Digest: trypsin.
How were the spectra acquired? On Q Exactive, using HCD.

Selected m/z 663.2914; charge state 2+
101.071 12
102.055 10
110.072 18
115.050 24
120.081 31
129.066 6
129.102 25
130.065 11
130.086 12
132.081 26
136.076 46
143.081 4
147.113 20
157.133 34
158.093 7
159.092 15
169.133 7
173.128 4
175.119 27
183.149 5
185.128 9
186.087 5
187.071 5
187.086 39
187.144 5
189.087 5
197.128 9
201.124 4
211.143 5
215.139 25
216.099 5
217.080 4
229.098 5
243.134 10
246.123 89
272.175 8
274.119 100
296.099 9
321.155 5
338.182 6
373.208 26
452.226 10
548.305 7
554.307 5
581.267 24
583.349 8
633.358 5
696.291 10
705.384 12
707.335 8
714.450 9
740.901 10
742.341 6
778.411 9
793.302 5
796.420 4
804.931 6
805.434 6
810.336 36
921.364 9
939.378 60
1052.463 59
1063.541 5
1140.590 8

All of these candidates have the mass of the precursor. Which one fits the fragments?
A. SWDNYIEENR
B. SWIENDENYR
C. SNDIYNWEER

SWIENDENYR, listed as B. How many b and y ions match? 3 for A, 9 for B and 1 for C.

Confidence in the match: high
Annotated peaks: immonium E (102.055), immonium Y (136.076), y1-NH3 (158.093), immonium W (159.092), y1 (175.119), IE-CO internal (215.139), IE internal (243.134), a2 (246.123), b2 (274.119), y2-NH3 (321.155), y2 (338.182), y3 (452.226), y4 (581.267), y5 (696.291), y6-NH3 (793.302), y6 (810.336), y7-H2O (921.364), y7 (939.378), y8 (1052.463)